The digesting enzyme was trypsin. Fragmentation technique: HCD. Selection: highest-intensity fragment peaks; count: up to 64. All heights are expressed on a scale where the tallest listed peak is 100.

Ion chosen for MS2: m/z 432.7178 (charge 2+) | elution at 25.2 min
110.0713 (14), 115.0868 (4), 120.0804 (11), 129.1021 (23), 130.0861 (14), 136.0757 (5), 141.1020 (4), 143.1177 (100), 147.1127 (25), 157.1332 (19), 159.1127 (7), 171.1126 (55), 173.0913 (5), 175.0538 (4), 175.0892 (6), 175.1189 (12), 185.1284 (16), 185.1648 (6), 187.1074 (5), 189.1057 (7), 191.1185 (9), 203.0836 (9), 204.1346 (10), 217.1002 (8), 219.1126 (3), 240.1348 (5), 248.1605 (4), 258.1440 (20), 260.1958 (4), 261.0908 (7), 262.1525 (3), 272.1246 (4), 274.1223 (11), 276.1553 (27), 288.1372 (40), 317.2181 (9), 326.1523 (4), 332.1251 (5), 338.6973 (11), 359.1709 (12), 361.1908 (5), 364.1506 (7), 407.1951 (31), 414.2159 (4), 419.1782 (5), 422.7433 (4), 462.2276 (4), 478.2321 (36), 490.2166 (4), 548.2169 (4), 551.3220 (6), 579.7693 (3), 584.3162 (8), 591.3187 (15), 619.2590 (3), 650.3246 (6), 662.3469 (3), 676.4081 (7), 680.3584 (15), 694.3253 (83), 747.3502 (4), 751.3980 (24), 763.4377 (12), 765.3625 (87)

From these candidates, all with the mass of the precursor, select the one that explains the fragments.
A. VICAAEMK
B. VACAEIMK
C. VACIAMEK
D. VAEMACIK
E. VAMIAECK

Answer: C, VACIAMEK.

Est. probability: 99%
Fragment matches: 129.1021 (y1-H2O), 130.0861 (y1-NH3), 143.1177 (a2), 147.1127 (y1), 157.1332 (int IA-CO), 171.1126 (b2), 175.0538 (int AC), 175.0892 (int AM-CO), 185.1284 (int IA), 189.1057 (int CI-CO), 203.0836 (int AM), 217.1002 (int CI), 258.1440 (y2-H2O), 261.0908 (int ME), 274.1223 (b3), 276.1553 (y2), 288.1372 (int ACI), 332.1251 (int AME), 407.1951 (y3), 419.1782 (int CIAM), 478.2321 (y4), 591.3187 (y5), 694.3253 (y6), 747.3502 (y7-H2O), 765.3625 (y7)